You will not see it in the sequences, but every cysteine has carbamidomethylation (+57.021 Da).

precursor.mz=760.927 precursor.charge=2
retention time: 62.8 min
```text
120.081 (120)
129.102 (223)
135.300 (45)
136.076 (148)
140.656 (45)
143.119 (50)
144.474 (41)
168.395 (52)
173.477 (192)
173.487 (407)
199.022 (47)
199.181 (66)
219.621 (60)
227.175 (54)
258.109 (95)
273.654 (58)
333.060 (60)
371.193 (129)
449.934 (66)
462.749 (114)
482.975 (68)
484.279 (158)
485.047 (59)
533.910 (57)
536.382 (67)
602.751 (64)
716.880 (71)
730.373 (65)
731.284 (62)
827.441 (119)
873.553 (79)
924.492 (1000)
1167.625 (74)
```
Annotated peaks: 924.492: y(10)+, 484.279: b(4)+, 371.193: internal LQE, 827.441: y(9)+, 462.749: y(10)++, 258.109: internal GAE, 199.181: a(2)+, 730.373: y(8)+, 227.175: b(2)+
ID: ILQELPPLGGGAEAR
Confidence: probable
Mods: none; Chemical formula: C67H113N19O21; Matched intensity: 45%; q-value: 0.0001; Observed mass: 1519.839 Da; Order not shown by the fragments: Q3-E4, L8-R15

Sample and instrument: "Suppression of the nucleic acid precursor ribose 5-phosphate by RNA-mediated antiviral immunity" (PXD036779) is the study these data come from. Origin (species): Homo sapiens. Sample details: strain: HEK293 (PKR suppressed); material: cells; time: 48 h after transfection; extract: GFP-Trap pull-down, tryptic digest. Digest: trypsin. Measured on Orbitrap Fusion.